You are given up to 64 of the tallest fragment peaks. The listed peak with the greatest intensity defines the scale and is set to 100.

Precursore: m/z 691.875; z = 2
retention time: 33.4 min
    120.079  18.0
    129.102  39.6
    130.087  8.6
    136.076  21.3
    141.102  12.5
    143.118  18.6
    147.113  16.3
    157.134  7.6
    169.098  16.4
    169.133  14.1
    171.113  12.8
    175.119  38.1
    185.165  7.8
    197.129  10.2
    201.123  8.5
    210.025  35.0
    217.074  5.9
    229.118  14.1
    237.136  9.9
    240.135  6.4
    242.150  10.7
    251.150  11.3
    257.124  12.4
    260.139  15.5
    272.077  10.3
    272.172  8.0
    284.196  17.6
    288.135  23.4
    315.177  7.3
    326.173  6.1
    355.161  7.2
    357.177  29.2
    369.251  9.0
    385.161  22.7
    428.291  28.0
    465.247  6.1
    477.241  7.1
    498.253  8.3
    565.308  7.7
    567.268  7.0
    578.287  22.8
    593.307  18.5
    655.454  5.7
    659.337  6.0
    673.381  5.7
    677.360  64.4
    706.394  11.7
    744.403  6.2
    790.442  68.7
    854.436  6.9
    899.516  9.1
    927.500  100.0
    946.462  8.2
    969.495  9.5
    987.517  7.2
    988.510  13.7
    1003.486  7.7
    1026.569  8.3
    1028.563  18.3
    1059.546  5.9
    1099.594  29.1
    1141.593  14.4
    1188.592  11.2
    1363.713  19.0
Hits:
  GALDVHLVTNSTR (99%)
Share of listed intensity explained: 39%
Cleavages seen: 8 of 12
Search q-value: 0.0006
Neutral mass: 1381.735 Da
Residues the ladder does not order: G1-L3, N10-T12
Annotation: 175.119 y1, 242.150 b3, 357.177 b4, 465.247 int LDVH, 477.241 y4, 565.308 a6, 578.287 y5, 593.307 b6, 677.360 y6, 706.394 b7, 790.442 y7, 927.500 y8, 1026.569 y9, 1141.593 y10

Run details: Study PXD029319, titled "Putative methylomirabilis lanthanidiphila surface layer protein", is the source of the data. Species: Candidatus Methylomirabilis lanthanidiphila. Experimental condition: material: enriched S-layer patches from bioreactor enrichment culture; medium: nitrite mineral medium with methane; extract: S-layer enrichment (SDS boiling, ultracentrifugation). Protease: trypsin. Spectrometer: Q Exactive.